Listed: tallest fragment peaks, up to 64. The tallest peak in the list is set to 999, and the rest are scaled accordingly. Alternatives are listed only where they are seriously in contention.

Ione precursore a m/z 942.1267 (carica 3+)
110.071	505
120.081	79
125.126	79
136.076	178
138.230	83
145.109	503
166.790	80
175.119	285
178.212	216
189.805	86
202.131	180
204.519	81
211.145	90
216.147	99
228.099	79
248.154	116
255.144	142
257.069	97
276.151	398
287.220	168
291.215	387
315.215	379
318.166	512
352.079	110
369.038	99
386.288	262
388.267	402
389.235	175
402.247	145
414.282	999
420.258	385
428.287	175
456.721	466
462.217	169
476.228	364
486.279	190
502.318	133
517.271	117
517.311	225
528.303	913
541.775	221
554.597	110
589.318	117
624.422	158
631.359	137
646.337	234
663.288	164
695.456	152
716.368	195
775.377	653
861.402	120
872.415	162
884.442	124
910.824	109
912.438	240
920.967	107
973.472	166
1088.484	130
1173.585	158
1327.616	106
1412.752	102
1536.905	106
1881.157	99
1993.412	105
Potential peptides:
1. [+144.1021]-MAEIGEHVAPSEAANSLEQAQAAAER [0.90]
Elemental formula: C114[13C]3H190N35[15N]O43S
Explained intensity: 35%
Cleavages seen: 12 of 25
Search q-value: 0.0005
From protein: Multifunctional protein CAD (Cad, B2RQC6)
Location: 522-547
Taxon: Mus musculus
Observed mass: 2823.358 Da
Residues the ladder does not order: A2-E3, V8-A9, P10-N15, S16-L17, E18-Q19, A20-Q21, A22-E25
Assigned peaks: {"y1+": 175.119, "y5+": 517.271, "y7+": 716.368, "y9+": 973.472, "y11+": 1173.585, "b1+": 276.151, "b3+": 476.228, "b4+": 589.318, "b5+": 646.337, "b6+": 775.377, "b7+": 912.438, "b7++": 456.721, "b9++": 541.775, "b16-NH3++": 861.402, "a1+": 248.154, "a7+": 884.442, "immonium H": 110.071, "whole tag": 145.109}

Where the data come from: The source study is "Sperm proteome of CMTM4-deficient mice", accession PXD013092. The sample comes from Mus musculus. Experimental condition: material: sperm; itraq mix: Cmtm4 knockout and wild type. The protein sample was treated with trypsin for digestion. Which instrument? Q Exactive.